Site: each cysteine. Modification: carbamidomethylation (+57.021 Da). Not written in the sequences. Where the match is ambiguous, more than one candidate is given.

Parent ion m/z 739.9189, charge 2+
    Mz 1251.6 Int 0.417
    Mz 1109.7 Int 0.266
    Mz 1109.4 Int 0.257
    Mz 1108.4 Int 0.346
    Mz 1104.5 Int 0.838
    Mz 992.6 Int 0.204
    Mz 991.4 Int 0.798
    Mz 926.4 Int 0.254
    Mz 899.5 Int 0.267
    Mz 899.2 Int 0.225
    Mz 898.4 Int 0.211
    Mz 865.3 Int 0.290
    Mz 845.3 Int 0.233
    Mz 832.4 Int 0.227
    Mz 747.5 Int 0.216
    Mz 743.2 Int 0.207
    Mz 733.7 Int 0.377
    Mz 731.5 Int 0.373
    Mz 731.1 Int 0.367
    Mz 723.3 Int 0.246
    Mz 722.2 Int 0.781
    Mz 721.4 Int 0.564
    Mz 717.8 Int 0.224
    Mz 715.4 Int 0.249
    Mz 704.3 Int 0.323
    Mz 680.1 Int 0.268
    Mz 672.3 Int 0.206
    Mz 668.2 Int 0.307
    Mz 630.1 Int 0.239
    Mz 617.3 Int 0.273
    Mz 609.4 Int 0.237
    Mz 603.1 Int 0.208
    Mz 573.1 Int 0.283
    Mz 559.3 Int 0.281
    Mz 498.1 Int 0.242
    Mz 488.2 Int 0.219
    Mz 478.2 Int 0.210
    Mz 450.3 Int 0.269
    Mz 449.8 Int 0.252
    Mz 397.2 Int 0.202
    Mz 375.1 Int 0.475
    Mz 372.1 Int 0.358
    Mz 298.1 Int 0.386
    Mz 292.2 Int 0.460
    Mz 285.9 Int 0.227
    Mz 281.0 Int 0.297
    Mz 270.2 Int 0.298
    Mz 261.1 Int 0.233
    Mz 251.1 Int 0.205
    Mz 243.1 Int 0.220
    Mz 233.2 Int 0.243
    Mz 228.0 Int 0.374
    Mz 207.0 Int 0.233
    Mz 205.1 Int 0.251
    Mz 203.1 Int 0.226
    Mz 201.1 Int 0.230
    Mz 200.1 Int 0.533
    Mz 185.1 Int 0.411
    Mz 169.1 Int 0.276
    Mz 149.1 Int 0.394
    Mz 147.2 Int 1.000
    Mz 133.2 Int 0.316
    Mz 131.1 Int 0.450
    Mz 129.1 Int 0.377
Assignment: NLFIFENLIDLK
P(correct): 99%
PTMs: none | Calculated monoisotopic mass: 1477.8181 Da | Intensity explained: 30% | Taxon: Mus musculus | Neutral mass: 1477.823 Da | Order not fixed by the main ion series: N1-L2, F5-E6, N7-L11
Assignments: 147.2 [y1 +K], 715.4 [y6], 991.4 [y8 +FE], 1104.5 [y9 +I], 1251.6 [y10 +F], 228.0 [b2 +NL], 129.1 [y1-H2O], 243.1 [y2-NH3], 617.3 [b5-H2O], 200.1 [a2], 375.1 [b3 or y3], 488.2 [y4 or b4], 731.1 [p-H2O 2+], 992.6 [y8 isotope]

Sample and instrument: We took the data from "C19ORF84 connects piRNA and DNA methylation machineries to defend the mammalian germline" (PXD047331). Taxon: Mus musculus. The enzyme used for digestion was trypsin. The fragmentation method was HCD, and the measurements were made on Orbitrap Fusion Lumos. Fragments were measured at unit resolution, so match them within 0.5 m/z.